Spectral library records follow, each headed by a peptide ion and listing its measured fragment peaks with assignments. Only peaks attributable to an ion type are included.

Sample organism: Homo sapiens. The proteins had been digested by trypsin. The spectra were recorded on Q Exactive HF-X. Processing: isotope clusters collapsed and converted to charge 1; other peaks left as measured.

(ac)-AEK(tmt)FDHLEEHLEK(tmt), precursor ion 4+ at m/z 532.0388
102.055 / 19 imm(E), 110.072 / 100 imm(H), 114.055 / 12 b1, 120.081 / 22 imm(F), 223.156 / 9 HL-CO internal, 230.171 / 65 tag ion,
251.151 / 8 HL internal, 253.094 / 9 DH internal, 267.110 / 4 EH internal, 376.277 / 40 y1, 487.309 / 18 y2-H2O, 505.320 / 57 y2,
509.237 / 7 HLEE internal, 572.363 / 5 a3, 600.358 / 17 b3, 618.405 / 30 y3, 620.363 / 6 K(tmt)FD internal, 749.405 / 4 EK(tmt)FD internal,
755.464 / 13 y4, 862.454 / 31 b5, 884.508 / 5 y5, 971.517 / 10 a6, 981.500 / 5 b6-H2O, 999.511 / 36 b6,
1013.550 / 6 y6, 1084.604 / 4 a7, 1112.597 / 10 b7, 1126.633 / 5 y7, 1241.640 / 22 b8, 1263.693 / 5 y8,
1370.683 / 16 b9
Posterior probability: 99%

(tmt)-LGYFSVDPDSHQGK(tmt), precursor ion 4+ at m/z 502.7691
110.071 / 19 imm(H), 120.081 / 71 imm(F), 136.076 / 37 imm(Y), 230.171 / 100 tag ion, 343.255 / 10 b1, 400.276 / 22 b2,
433.298 / 26 y2, 535.345 / 11 a3, 561.357 / 19 y3, 563.340 / 29 b3, 698.416 / 11 y4, 997.529 / 19 y7
Posterior probability: 99%

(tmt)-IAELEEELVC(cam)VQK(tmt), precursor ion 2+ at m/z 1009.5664
101.071 / 4 imm(Q), 102.055 / 4 imm(E), 133.044 / 3 imm(C(cam)), 230.171 / 100 tag ion, 315.261 / 15 a1, 343.256 / 19 b1,
376.277 / 25 y1, 414.293 / 12 b2, 504.336 / 12 y2, 515.341 / 4 a3, 543.336 / 20 b3, 603.405 / 5 y3,
656.421 / 7 b4, 763.437 / 12 y4, 785.463 / 8 b5, 862.506 / 5 y5, 914.508 / 7 b6, 1043.551 / 17 b7,
1156.634 / 9 b8, 1255.702 / 5 b9, 1675.879 / 3 y12
Posterior probability: 99%

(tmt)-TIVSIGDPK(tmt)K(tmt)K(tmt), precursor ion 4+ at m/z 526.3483
230.171 / 23 tag ion, 331.219 / 7 b1, 376.277 / 7 y1, 416.309 / 2 a2, 444.303 / 10 b2, 543.372 / 8 b3,
630.404 / 7 b4, 915.537 / 9 b7, 1187.847 / 100 y4, 1302.874 / 2 y5, 1359.896 / 4 y6, 1560.014 / 5 y8,
1659.081 / 2 y9, 1660.084 / 3 y9 iso1
Posterior probability: 99%